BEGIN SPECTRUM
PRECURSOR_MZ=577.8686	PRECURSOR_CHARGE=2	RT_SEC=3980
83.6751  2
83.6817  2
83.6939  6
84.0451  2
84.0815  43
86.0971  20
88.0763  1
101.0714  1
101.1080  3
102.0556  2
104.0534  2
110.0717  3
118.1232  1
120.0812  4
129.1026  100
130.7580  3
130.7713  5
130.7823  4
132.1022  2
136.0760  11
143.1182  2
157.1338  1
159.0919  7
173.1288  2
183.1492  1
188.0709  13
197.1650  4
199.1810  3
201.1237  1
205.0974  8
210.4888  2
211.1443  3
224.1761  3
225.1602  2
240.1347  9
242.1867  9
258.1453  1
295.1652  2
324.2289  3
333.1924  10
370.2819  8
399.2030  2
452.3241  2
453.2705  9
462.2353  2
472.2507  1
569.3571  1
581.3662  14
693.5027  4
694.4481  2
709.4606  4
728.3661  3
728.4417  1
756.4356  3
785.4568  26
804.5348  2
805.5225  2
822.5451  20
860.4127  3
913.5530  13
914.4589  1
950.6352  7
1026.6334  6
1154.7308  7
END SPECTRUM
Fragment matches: 84.0451 [E-H2O immonium], 84.0815 [K-NH3 immonium], 86.0971 [L/I immonium], 101.1080 [a1], 102.0556 [E immonium], 159.0919 [W immonium], 205.0974 [y1], 224.1761 [b2-H2O], 225.1602 [b2-NH3], 242.1867 [b2], 324.2289 [internal PLL], 333.1924 [y2], 370.2819 [b3], 452.3241 [internal LKPL], 453.2705 [internal PLLE], 462.2353 [y3], 569.3571 [precursor-NH3++], 581.3662 [internal PLLEK], 693.5027 [b6], 785.4568 [y6], 804.5348 [b7-H2O], 805.5225 [b7-NH3], 822.5451 [b7], 913.5530 [y7], 950.6352 [b8], 1026.6334 [y8], 1154.7308 [precursor]
Best hit: KLKPLLEKW, 0.99
Mass error: +0.3 ppm | Bonds covered: 6 of 8 | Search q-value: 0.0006 | Observed mass: 1153.723 Da | Stretches of unproven order: P4-L6

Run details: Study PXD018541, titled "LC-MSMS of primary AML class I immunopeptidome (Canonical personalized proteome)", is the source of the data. Biological source: Homo sapiens. Conditions of this sample: material: leukemic blasts; clinical group: acute myeloid leukemia; extract: MHC class I peptides. Protease: none. Mass spectrometer: Q Exactive HF.